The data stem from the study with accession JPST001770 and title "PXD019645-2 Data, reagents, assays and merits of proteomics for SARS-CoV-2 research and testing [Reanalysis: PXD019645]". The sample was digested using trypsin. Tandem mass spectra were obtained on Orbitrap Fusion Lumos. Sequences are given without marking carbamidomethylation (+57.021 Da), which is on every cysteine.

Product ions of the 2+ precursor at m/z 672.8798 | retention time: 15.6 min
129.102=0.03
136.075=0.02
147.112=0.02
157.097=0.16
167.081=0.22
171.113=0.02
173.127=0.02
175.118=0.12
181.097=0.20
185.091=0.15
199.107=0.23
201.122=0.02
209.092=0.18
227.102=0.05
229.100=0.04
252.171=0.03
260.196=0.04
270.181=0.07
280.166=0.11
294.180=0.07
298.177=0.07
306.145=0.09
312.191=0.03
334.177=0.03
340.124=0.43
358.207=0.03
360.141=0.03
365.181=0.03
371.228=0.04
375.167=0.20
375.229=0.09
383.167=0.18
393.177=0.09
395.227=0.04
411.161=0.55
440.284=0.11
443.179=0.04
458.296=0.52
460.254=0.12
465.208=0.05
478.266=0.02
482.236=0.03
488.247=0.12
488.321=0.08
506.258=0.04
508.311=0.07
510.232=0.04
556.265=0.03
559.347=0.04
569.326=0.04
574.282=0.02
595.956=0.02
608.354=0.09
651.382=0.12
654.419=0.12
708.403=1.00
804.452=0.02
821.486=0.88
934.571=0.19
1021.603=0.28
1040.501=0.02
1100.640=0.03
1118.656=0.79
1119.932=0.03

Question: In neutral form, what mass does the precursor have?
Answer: It comes to 1343.745 Da, via (m/z − 1.00728) × 2.

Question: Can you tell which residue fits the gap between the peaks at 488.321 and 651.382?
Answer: Observed 163.061, residue mass 163.063, matched to tyrosine (Y).

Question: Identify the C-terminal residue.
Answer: That is arginine (R).

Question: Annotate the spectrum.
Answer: 175.118 -> y1, 488.321 -> y4, 651.382 -> y5, 708.403 -> y6, 821.486 -> y7, 934.571 -> y8, 1021.603 -> y9, 1118.656 -> y10, 608.354 -> y11++, 227.102 -> b2, 358.207 -> y3-NH3, 1100.640 -> y10-H2O, 209.092 -> b2-H2O, 306.145 -> b3-H2O, 393.177 -> b4-H2O, 506.258 -> b5-H2O, 199.107 -> a2, 157.097 -> internal PS-CO, 167.081 -> internal PS-H2O, 171.113 -> internal LG, 173.127 -> internal SL-CO, 185.091 -> internal PS, 201.122 -> internal SL, 280.166 -> internal PSL-H2O, 298.177 -> internal PSL, 334.177 -> internal LGY, 371.228 -> internal SLLG, 395.227 -> internal PPSL, 508.311 -> internal PPSLL, 136.075 -> Imm-Y

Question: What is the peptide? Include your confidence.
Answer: EPPSLLGYLSLR, very strong

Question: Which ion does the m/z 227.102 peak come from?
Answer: Assignment for m/z 227.102: b2, i.e. the first 2 residues (EP), charge 1+.